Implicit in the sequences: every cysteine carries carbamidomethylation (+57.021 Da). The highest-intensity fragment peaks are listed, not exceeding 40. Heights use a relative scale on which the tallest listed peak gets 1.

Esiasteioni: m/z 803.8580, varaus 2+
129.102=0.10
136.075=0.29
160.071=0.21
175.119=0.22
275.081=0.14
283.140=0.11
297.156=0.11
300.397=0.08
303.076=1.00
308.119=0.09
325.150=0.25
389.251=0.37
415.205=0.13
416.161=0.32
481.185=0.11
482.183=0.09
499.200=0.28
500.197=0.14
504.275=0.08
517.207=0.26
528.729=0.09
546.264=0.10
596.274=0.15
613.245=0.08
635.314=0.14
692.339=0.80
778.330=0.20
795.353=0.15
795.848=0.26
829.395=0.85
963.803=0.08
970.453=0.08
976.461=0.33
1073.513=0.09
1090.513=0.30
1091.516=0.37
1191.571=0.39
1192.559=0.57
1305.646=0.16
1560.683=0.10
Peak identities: y1 +R (175.119) | y3 +LT (389.251) | y4 +D (504.275) | y5 +M (635.314) | y6 +G (692.339) | y7 +H (829.395) | y7^2 (415.205) | y8 +F (976.461) | y9 +N (1090.513) | y10 +T (1191.571) | y10^2 (596.274) | b2 +[Formyl]-NC (303.076) | b3 +L (416.161) | b4 +T (517.207) | b6 +NF (778.330) | b4-H2O (499.200) | b5-H2O (613.245) | a2 (275.081) | prec-NH3^2 (795.353) | prec-NH3^2 isotope (795.848) | y9 isotope (1091.516)
Potential peptides:
1. [Formyl]-NCLTNFHGMDLTR (probable, 90%)
Modified residues: formylation on the N-terminus
Chemical formula: C66H103N21O22S2
Calculated mass: 1605.7028 Da
Precursor error: -0.8 ppm
Intensity explained: 71%
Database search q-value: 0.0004
Measured neutral mass: 1605.701 Da
Stretches of unproven order: N1-C2, L11-T12

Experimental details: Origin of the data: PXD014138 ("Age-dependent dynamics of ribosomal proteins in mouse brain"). Derived from Mus musculus. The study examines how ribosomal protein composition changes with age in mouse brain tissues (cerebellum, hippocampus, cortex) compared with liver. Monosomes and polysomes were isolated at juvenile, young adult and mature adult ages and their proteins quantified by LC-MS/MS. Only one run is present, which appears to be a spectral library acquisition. The sample: strain: CD-1 IGS. Cleaved with trypsin. Data were collected on Orbitrap Fusion.